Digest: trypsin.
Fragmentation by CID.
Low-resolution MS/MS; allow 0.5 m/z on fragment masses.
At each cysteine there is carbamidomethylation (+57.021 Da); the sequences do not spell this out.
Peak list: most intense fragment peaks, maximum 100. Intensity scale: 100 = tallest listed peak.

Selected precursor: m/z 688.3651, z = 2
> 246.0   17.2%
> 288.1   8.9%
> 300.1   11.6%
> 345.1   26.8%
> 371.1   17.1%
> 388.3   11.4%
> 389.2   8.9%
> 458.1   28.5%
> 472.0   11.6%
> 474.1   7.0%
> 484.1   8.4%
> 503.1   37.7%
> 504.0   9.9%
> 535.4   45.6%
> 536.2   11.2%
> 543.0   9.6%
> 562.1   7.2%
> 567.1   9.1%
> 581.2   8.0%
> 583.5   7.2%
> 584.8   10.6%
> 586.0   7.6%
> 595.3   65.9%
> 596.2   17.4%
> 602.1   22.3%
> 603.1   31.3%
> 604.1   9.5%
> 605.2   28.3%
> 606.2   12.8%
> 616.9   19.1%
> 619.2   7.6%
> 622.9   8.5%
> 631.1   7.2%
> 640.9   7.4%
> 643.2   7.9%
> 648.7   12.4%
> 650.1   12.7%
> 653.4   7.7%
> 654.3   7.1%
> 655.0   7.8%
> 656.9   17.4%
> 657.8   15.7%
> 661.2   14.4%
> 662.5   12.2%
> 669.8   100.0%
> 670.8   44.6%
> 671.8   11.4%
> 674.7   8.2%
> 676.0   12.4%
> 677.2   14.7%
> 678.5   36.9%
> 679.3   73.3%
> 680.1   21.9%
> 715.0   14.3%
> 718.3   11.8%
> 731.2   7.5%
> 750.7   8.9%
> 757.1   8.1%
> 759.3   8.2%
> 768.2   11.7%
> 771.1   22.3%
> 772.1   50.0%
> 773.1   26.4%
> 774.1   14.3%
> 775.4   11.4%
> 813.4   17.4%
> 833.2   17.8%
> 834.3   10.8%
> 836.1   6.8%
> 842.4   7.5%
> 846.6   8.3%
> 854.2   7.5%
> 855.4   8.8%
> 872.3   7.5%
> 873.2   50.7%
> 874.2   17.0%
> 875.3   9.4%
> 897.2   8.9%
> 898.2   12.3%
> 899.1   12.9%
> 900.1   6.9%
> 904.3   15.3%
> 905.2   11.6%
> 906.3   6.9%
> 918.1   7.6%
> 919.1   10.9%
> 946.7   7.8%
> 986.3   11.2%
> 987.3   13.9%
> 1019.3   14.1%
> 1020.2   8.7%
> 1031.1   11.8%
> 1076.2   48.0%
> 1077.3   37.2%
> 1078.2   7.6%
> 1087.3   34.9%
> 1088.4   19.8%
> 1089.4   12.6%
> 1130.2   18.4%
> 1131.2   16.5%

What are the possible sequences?
1. DAIGDADLFLVAR - 0.99

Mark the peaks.
246.0 (y2); 300.1 (b3); 345.1 (y3); 458.1 (y4); 472.0 (b5); 543.0 (b6); 595.3 (y11^2+); 605.2 (y5); 606.2 (y5 13C); 679.3 (prec-H2O^2+); 718.3 (y6); 771.1 (b8); 833.2 (y7); 834.3 (y7 13C); 904.3 (y8); 918.1 (b9); 1019.3 (y9); 1020.2 (y9 13C); 1076.2 (y10); 1077.3 (y10 13C); 1130.2 (b11); 1131.2 (b11 13C)

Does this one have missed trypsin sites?
Zero missed sites.

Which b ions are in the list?
b3, b5, b6, b8, b9 and b11.

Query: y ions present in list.
y2, y3, y4, y5, y6, y7, y8, y9, y10 and y11.

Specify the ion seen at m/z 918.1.
m/z 918.1 = b9; the first 9 residues (DAIGDADLF), charge 1+.